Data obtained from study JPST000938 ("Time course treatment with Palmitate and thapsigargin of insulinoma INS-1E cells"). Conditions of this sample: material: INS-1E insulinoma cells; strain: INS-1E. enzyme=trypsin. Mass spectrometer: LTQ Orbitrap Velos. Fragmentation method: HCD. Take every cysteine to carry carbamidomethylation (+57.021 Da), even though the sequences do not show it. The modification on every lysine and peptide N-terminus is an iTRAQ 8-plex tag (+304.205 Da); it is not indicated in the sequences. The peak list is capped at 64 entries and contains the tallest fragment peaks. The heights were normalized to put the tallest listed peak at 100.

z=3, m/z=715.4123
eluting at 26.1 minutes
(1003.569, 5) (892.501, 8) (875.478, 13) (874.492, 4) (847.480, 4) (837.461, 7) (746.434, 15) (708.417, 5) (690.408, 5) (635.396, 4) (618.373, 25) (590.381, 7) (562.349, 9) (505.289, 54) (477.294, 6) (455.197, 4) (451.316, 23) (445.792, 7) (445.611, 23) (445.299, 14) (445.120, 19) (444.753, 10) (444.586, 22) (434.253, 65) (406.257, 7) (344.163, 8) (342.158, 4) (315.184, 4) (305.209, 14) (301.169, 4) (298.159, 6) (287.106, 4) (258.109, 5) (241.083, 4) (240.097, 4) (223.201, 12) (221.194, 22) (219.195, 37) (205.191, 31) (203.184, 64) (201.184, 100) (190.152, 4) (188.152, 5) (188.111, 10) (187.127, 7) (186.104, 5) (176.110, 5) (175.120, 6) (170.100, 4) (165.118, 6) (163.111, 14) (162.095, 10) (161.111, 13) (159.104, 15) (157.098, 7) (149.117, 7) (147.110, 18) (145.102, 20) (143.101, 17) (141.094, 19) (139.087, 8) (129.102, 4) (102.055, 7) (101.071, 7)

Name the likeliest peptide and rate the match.
* EALQEKEEQK [0.99]

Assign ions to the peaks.
ion	m/z
imm(Q)	101.071
imm(E)	102.055
tag ion	305.209
a1	406.257
b1	434.253
y1	451.316
a2	477.294
b2	505.289
y2-NH3	562.349
a3	590.381
b3	618.373
y3-H2O	690.408
y3	708.417
b4	746.434
y4	837.461
a5	847.480
b5	875.478

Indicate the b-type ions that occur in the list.
b1, b2, b3, b4 and b5.

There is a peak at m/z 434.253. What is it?
m/z 434.253: b1, the first residue (E), charge 1+.

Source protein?
Splicing factor 3b, subunit 2 (Predicted), isoform CRA_a (Sf3b2, A6HZ38, Rattus norvegicus), residues 521 to 530.

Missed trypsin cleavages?
1 (after K6).